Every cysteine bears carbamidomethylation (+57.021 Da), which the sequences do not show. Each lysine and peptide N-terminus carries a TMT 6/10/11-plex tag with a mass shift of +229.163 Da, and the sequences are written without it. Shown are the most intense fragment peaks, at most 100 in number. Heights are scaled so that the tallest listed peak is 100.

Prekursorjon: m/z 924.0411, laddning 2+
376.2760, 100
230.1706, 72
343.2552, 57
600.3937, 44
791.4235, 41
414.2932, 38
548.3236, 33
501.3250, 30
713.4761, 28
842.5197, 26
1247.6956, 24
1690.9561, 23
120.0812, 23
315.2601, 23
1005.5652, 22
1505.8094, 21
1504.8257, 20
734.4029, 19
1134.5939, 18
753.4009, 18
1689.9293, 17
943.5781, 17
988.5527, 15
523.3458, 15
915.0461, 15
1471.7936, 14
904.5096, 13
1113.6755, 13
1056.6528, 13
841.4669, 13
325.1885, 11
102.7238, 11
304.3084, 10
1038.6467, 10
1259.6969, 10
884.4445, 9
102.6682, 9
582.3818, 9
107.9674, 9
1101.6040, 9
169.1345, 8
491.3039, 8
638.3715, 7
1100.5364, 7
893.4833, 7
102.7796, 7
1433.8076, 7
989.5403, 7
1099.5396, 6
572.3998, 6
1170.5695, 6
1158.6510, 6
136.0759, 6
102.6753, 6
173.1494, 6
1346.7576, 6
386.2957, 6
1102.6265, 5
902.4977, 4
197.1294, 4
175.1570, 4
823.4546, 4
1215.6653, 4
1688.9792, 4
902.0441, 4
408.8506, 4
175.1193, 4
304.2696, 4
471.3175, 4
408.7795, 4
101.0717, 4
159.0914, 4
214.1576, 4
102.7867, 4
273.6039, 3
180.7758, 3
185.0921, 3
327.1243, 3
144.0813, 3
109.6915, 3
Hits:
#1 IASVIETLGWGDK (very strong, 99%)
Mods: only the fixed ones | Formula: C79[13C]8H141N17[15N]2O24 | Monoisotopic mass: 1846.0606 Da | Backbone bonds with an ion: 12 of 12 | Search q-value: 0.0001 | Residues whose order the peaks leave open: none
Ion assignments: imm W at 159.09, cleaved tag at 230.17, a1 at 315.26, b1 at 343.26, y1 at 376.28, a2 at 386.30, b2 at 414.29, y2 at 491.30, b3 at 501.33, y3 at 548.32, a4 at 572.40, b4-18 at 582.38, b4 at 600.39, b5 at 713.48, y4 at 734.40, y5 at 791.42, b6 at 842.52, y6 at 904.51, precursor-18(2+) at 915.05, b7 at 943.58, y7 at 1005.57, b8-18 at 1038.65, b8 at 1056.65, b9 at 1113.68, y8 at 1134.59, y9 at 1247.70, y10 at 1346.76, b12 at 1471.79, y12 at 1504.83

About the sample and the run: The sample originates from Rattus norvegicus. The sample: material: adenohypophysis; multiplexed conditions: negative control and GnRH (gonadorelin) treated. Digestion of the proteins employed trypsin. Fragment spectra were generated by HCD and measured on Q Exactive HF.